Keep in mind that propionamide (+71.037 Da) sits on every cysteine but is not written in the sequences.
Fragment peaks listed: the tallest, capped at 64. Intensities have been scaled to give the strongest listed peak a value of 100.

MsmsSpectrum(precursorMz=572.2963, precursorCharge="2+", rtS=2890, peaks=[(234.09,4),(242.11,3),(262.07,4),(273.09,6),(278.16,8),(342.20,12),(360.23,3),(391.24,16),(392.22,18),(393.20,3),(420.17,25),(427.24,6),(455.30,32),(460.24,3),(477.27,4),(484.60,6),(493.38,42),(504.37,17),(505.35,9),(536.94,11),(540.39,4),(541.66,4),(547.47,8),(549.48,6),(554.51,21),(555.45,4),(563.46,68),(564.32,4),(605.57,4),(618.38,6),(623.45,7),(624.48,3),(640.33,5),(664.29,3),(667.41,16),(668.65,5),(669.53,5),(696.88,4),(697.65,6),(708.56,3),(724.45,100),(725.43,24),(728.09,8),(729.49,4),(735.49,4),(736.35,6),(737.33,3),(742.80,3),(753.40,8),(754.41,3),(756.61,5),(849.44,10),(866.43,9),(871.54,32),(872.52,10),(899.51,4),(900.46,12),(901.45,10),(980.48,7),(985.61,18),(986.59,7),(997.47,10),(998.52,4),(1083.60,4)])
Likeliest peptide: ASNFGYIIMK (0.99)
Matched intensity: 68%
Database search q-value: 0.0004
Observed mass: 1142.578 Da
Order not fixed by the main ion series: none
Peaks accounted for:
m/z 278.16: y2
m/z 391.24: y3
m/z 504.37: y4
m/z 667.41: y5
m/z 724.45: y6
m/z 871.54: y7
m/z 985.61: y8
m/z 493.38: y8(2+)
m/z 536.94: y9(2+)
m/z 273.09: b3
m/z 420.17: b4
m/z 477.27: b5
m/z 640.33: b6
m/z 753.40: b7
m/z 866.43: b8
m/z 997.47: b9
m/z 460.24: b5-NH3
m/z 736.35: b7-NH3
m/z 849.44: b8-NH3
m/z 980.48: b9-NH3
m/z 392.22: a4
m/z 563.46: parent-H2O(2+)
m/z 725.43: y6 iso1
m/z 737.33: b7-NH3 iso1
m/z 754.41: b7 iso1
m/z 872.52: y7 iso1
m/z 986.59: y8 iso1
m/z 998.52: b9 iso1

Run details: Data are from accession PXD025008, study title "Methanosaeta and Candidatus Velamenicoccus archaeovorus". Recorded for this sample: run type: fraction series; organism: Methanosaeta and Candidatus Velamenicoccus archaeovorus (enrichment culture); material: cells; medium: methanogenic medium with limonene as carbon source; fraction: gel slice 10. Protein digestion was performed with trypsin. MS/MS on LTQ Orbitrap Velos, fragmentation by CID. Fragment m/z values are accurate only to about 0.5.